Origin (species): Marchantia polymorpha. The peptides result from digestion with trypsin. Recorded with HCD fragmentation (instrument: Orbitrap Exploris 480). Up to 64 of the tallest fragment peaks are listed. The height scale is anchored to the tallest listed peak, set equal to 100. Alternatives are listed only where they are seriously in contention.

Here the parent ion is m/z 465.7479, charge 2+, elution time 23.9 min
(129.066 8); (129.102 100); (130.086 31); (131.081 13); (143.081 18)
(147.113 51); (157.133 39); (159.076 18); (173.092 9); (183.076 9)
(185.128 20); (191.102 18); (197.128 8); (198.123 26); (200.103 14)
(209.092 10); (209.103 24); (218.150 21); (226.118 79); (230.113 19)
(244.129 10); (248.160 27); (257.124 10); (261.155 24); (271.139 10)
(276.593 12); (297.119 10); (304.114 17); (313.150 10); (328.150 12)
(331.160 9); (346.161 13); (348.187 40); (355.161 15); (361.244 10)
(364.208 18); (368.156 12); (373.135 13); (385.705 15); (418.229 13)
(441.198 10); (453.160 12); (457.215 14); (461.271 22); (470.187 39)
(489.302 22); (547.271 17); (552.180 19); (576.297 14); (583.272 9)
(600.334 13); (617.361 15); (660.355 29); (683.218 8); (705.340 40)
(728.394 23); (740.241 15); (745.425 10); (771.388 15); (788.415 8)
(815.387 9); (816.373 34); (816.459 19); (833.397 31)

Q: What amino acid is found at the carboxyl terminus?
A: Lysine, i.e. K.

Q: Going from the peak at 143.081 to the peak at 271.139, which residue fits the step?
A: The difference is 128.058, which corresponds to glutamine (Q), residue mass 128.059.

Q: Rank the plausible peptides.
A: AAQLEAEAK (near certain, 99%)

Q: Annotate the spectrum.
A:
y(1)-H2O	129.102
y(1)-NH3	130.086
b(2)	143.081
y(1)	147.113
y(2)	218.150
b(3)	271.139
y(7)-H2O²⁺	385.705
y(4)	418.229
y(5)	547.271
y(6)	660.355
y(7)-NH3	771.388
y(7)	788.415

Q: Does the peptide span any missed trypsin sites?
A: No, none.

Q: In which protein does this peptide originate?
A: NAD(P)-binding domain-containing protein (AXG93_960s1210, A0A176VIE5), residues 481 to 489.